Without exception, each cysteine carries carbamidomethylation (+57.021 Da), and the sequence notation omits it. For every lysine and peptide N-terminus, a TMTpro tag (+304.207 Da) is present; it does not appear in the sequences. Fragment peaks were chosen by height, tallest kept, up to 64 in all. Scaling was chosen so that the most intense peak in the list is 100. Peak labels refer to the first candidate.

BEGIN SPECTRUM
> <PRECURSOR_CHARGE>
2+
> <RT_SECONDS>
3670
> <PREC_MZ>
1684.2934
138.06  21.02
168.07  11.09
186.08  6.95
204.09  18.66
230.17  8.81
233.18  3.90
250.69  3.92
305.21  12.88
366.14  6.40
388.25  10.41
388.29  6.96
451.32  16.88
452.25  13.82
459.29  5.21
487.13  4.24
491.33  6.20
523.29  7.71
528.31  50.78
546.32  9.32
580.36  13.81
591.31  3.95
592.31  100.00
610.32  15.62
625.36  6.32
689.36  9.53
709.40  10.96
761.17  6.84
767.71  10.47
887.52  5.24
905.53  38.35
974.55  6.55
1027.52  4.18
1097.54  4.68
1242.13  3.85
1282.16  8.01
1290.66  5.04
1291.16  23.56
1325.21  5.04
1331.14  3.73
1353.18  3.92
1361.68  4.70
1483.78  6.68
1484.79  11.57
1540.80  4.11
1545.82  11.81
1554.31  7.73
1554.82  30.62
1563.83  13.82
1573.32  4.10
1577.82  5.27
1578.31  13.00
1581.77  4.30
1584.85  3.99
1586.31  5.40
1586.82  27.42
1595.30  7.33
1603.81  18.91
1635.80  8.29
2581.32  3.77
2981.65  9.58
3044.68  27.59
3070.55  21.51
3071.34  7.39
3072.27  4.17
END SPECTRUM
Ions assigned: 451.32: y1+ | 580.36: y2+ | 709.40: y3+ | 905.53: y5+ | 1581.77: y10+ | 452.25: b1+ | 523.29: b2+ | 887.52: y5-H2O+ | 974.55: y6-H3PO4+ | 1483.78: y10-H3PO4+ | 1584.85: y11-H3PO4+ | 1242.13: y21-H3PO4++ | 1290.66: y22-H3PO4++ | 1331.14: y22-NH3++ | 459.29: b2-CH4SO+ | 592.31: b3-H3PO4+ | 689.36: b4-H3PO4+ | 1027.52: b8-H3PO4+ | 305.21: whole tag | 1484.79: y10-H3PO4+ M+1
Possible identities:
1. M[Oxidation]AS[Phospho]PPPSGPPSAAHTPFHQS[Phospho]PVEEK (confidence 95%)
PTMs: oxidation on M1, phosphorylation on S3 and phosphorylation on S20 | Precursor error: +2.4 ppm | Matched intensity: 37% | Species: Mus musculus

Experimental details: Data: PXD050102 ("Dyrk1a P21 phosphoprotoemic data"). The sample analysed here came from Mus musculus. The study characterises knock-in mice carrying a human autism-linked Dyrk1a frameshift mutation (I48K) and tests whether early chronic lithium treatment rescues their phenotypes. Whole-brain phospho-proteomes were compared between wild-type and mutant mice, vehicle- or lithium-treated, at postnatal day 21. Only two fraction runs are deposited, so each run likely holds several conditions. Digestion: trypsin. Measured on Orbitrap Fusion (HCD).